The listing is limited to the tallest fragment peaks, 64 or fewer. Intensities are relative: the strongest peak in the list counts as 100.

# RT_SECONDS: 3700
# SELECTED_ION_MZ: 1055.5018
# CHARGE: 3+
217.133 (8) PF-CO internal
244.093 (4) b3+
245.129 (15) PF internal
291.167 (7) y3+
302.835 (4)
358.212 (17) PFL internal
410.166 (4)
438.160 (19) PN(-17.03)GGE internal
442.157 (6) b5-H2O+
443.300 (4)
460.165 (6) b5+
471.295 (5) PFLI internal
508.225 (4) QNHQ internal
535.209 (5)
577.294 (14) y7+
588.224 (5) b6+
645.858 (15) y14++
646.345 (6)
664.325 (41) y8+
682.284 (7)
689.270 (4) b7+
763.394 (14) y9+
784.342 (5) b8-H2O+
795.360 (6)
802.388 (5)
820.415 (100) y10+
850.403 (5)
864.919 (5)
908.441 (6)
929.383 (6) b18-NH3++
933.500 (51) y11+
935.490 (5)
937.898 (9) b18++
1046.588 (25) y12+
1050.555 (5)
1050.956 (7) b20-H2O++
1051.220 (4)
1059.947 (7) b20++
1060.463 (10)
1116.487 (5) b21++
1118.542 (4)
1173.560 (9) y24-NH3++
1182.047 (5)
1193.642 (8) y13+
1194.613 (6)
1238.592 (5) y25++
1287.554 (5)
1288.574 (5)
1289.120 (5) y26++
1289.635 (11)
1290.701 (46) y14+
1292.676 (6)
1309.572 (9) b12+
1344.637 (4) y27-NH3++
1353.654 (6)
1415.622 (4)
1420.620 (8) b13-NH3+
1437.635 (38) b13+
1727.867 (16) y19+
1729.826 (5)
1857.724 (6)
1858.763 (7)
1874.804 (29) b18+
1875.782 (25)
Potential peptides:
- AGDSEQTLQNHQQPN(-17.03)GGEPFLIGVSGGTASGK, probability 35%

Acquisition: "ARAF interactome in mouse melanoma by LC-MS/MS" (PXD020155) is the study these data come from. organism=Mus musculus. Experimental condition: strain: NRAS-mutated mouse melanoma cells; material: cultured melanoma cells; medium: HAM F-12 with 10% fetal bovine serum; extract: anti-ARAF immunoprecipitation, on-bead tryptic digest. The protease here was trypsin. The mass spectrometer used was Q Exactive HF-X, with HCD as the fragmentation method.